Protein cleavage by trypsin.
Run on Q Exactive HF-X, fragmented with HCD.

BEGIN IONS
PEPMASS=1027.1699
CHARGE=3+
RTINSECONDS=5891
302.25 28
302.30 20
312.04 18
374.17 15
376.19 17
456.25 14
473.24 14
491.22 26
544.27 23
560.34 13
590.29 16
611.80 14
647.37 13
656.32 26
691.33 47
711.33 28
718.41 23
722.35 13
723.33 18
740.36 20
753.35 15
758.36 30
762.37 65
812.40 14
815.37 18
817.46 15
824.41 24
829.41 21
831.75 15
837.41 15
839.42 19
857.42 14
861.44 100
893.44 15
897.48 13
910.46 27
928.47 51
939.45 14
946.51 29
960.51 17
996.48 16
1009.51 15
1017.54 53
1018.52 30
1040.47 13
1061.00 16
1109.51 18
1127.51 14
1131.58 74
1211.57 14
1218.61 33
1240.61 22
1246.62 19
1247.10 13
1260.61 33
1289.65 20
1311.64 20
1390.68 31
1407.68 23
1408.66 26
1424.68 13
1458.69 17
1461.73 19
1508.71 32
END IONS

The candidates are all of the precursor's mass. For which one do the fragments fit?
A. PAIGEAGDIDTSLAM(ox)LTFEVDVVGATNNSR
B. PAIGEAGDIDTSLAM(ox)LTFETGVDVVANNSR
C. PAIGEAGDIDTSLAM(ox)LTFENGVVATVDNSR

Final answer: C, PAIGEAGDIDTSLAM(ox)LTFENGVVATVDNSR. Matched b and y ion counts: 12 for A, 12 for B and 19 for C.

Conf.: 99%
Annotation:
376.19  y3
491.22  y4
590.29  y5
691.33  y6
762.37  y7
861.44  y8
960.51  y9
1017.54  y10
1131.58  y11
1260.61  y12
1407.68  y13
1508.71  y14
711.33  b8
824.41  b9
939.45  b10
1127.51  b12
1240.61  b13
1311.64  b14
1458.69  b15
1390.68  y13-NH3
1109.51  b12-H2O